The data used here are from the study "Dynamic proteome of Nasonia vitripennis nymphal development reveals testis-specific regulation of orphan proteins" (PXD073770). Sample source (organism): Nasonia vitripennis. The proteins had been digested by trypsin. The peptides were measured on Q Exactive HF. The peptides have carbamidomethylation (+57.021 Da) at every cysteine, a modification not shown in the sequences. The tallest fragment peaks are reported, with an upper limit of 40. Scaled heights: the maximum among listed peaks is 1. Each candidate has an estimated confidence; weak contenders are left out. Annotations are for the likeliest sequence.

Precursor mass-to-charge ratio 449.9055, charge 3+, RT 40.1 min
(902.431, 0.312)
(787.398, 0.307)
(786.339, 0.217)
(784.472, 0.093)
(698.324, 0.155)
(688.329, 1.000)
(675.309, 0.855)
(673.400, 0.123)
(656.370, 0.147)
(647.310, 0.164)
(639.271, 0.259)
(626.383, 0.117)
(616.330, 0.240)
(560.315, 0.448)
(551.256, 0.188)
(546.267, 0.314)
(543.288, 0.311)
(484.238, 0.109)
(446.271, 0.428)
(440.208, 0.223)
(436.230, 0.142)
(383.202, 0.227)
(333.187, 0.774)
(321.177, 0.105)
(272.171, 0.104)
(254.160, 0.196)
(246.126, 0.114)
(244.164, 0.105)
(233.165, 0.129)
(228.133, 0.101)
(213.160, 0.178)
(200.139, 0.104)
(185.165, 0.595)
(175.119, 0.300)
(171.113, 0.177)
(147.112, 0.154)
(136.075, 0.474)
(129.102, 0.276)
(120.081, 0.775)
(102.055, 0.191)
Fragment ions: 675.309 (b5); 333.187 (y3); 136.075 (imm Y); 560.315 (y5); 446.271 (y4); 546.267 (b4); 902.431 (b7); 543.288 (y5-NH3); 175.119 (y1); 383.202 (b3); 254.160 (b2); 102.055 (imm E); 171.113 (internal-LG); 647.310 (a5); 656.370 (y6-NH3); 673.400 (y6); 200.139 (internal-LN-CO); 228.133 (internal-LN)
Top candidate: RPEYELNLGTR (near certain, 99%)
PTMs: none; Calculated mass: 1346.6943 Da; Mass error: +0.3 ppm; Explained intensity: 50%; Cleavages seen: 8 of 10; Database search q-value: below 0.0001; From protein: Serpin domain-containing protein (A0A7M7H4H3); Species: Nasonia vitripennis; Precursor neutral mass: 1346.695 Da; Order not fixed by the main ion series: R1-P2, G9-T10
Probable second peptide in the scan: IVGFYSSK, 2+, precursor 450.74. Ions: 147.112 (y1); 213.160 (b2); 321.177 (y3); 484.238 (y4); 688.329 (y6); 787.398 (y7)